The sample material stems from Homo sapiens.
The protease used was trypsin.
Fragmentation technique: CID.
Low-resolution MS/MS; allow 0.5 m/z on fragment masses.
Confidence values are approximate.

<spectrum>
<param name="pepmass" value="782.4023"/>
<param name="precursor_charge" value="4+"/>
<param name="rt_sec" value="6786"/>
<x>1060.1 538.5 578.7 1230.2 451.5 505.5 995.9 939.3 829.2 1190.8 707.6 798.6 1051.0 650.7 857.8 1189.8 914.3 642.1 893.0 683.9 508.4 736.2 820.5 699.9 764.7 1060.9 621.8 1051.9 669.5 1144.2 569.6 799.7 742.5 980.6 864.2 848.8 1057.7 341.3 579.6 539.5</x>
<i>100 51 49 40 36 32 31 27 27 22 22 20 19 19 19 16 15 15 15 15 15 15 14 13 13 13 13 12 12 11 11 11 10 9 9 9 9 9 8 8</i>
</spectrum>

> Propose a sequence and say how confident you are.
NRQEGLMIASSLLNEGYLQPAGDMSK[TMTpro] (prob. 0.99)

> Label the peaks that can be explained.
* 538.5 = y2
* 451.5 = y1
* 505.5 = y7++
* 995.9 = b18++
* 939.3 = b17++
* 829.2 = b15++
* 707.6 = b13++ or y10++
* 857.8 = y13++ or b16++
* 914.3 = y14++
* 736.2 = y11++
* 764.7 = b14++
* 669.5 = y3
* 569.6 = y8++
* 1057.7 = y17++
* 539.5 = y2 M+1

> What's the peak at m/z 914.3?
That peak, m/z 914.3, is y14++: the last 14 residues (LNEGYLQPAGDMSK), charge 2+.

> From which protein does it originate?
Pleckstrin (PLEK, P08567), residues 173 to 198.

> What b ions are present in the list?
b14, b15, b17 and b18.

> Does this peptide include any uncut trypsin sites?
1 found, after R2.